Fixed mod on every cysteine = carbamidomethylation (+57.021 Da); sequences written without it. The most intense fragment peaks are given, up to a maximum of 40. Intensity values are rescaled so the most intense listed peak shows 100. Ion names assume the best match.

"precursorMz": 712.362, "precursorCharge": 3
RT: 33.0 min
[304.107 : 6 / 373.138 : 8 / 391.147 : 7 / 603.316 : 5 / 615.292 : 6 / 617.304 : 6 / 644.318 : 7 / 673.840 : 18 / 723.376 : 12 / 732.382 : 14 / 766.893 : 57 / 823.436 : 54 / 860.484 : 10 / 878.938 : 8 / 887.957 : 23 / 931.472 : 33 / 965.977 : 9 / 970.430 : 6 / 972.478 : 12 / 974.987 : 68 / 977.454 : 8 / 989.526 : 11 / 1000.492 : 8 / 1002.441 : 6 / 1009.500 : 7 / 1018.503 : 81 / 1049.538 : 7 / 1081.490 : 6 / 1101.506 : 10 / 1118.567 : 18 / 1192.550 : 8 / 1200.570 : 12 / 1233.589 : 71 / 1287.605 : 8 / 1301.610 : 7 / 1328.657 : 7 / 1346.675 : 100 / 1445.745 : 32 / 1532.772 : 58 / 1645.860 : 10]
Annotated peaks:
ion	m/z
y6	732.382
y7 +K	860.484
y8 +E	989.526
y9 +E	1118.567
y10 +D	1233.589
y10^2	617.304
y11 +L	1346.675
y11^2	673.840
y12 +V	1445.745
y12^2	723.376
y13 +S	1532.772
y13^2	766.893
y14 +L	1645.860
y14^2	823.436
y15^2 +E	887.957
y16^2 +S	931.472
y17^2 +S	974.987
y18^2 +S	1018.503
y11-18	1328.657
y17-18^2	965.977
y18-18^2	1009.500
internal SSSE	391.147
Proposed peptide: VSSSELSVLDEEKEEEVVK
P(correct): 99%
Modifications: none
Chemical formula: C90H151N21O38
Calculated mass: 2134.0529 Da
Intensity explained: 84%
Cleavages seen: 13 of 18
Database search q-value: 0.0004
Precursor neutral mass: 2134.064 Da
Order not shown by the fragments: E14-K19

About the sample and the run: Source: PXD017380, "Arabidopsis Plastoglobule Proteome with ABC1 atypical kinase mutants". Species: Arabidopsis thaliana. Digest: trypsin. Acquisition was done on Q Exactive.